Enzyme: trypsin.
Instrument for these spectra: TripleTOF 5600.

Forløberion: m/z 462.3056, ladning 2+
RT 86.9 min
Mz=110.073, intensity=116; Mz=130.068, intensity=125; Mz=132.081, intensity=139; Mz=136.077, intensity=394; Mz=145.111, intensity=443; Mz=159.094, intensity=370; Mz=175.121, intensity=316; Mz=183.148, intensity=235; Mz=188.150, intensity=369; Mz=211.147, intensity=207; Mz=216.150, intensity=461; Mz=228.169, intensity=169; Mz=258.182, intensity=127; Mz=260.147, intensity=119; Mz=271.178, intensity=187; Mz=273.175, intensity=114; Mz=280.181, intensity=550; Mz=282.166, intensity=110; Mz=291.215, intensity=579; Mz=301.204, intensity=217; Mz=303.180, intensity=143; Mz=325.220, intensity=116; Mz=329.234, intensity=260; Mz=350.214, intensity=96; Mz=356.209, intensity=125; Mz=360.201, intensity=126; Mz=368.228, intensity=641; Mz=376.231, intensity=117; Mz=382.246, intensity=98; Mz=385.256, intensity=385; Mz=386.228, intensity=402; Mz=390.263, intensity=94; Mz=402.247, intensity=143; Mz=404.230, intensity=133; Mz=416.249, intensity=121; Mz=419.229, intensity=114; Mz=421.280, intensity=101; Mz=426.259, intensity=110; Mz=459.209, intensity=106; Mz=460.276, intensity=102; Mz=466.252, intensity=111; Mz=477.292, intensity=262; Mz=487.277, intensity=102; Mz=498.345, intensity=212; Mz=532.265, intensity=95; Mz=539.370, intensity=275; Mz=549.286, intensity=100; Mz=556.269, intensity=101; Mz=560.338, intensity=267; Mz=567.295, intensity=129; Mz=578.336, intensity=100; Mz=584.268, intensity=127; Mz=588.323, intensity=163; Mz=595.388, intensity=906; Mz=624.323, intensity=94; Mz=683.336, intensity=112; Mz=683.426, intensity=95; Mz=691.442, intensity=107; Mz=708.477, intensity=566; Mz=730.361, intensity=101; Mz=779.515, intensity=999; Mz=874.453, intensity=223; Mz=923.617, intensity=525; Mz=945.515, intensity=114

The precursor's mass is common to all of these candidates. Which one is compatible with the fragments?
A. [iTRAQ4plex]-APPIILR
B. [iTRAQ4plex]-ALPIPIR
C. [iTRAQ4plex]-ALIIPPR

The answer is B, [iTRAQ4plex]-ALPIPIR. Per candidate, the matched b and y ions number 3 for A, 8 for B and 5 for C.

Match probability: 0.95
Next best: [iTRAQ4plex]-ALPLPLR (confidence 0.05)
Fragment ions for the first candidate:
cleaved tag: 145.11
y1: 175.12
a1: 188.15
b1: 216.15
y2-NH3: 271.18
b2: 329.23
y3-NH3: 368.23
y3: 385.26
y4: 498.35
b4: 539.37
y5: 595.39
y6-NH3: 691.44
y6: 708.48